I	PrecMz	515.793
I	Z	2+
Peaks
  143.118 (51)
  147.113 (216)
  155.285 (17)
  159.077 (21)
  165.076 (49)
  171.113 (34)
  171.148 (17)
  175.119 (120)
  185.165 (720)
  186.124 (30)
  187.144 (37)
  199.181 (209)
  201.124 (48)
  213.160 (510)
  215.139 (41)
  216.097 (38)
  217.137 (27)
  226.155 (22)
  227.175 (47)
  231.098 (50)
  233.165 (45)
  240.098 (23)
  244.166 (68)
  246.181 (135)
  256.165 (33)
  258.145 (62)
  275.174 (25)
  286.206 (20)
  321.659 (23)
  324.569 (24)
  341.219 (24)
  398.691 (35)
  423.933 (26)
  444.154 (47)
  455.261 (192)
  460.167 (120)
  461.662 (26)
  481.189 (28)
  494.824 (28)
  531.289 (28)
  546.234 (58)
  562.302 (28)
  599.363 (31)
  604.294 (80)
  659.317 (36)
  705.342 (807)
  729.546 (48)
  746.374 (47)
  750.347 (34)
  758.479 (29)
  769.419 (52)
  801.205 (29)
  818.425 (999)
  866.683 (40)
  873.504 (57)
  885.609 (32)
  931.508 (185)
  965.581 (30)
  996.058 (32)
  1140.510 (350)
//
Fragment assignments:
* 147.11 = y1
* 185.17 = a2
* 187.14 = int(IT-CO)
* 199.18 = int(LI-CO)
* 213.16 = b2
* 215.14 = int(IT)
* 227.18 = int(LI)
* 231.10 = int(TE)
* 246.18 = y2
* 460.17 = int(TEND)
* 604.29 = y5
* 705.34 = y6
* 818.43 = y7
* 931.51 = y8
Plausible peptides:
1. VLITENDVK (almost certain)
Elemental formula: C45H79N11O16
Theoretical neutral mass: 1029.5706 Da
Share of listed intensity explained: 66%
Cleavages seen: 6 of 8
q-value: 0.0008
Protein: ATPase WRNIP1 (Wrnip1, Q91XU0)
Species: Mus musculus
Neutral mass: 1029.571 Da
Order taken from the database: E5-D7

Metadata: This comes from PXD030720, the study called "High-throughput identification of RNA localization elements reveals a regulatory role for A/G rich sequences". Sample origin: Mus musculus. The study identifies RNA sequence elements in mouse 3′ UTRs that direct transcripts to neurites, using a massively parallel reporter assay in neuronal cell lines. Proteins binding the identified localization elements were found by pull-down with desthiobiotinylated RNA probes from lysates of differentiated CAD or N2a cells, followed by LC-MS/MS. Recorded for this sample: material: RNA pull-down eluate from differentiated neuronal cell lysate; extract: desthiobiotinylated RNA affinity purification. The proteins underwent trypsin digestion. The mass spectrometer was Q Exactive HF. The software merged each recognised isotope cluster into one peak at charge 1.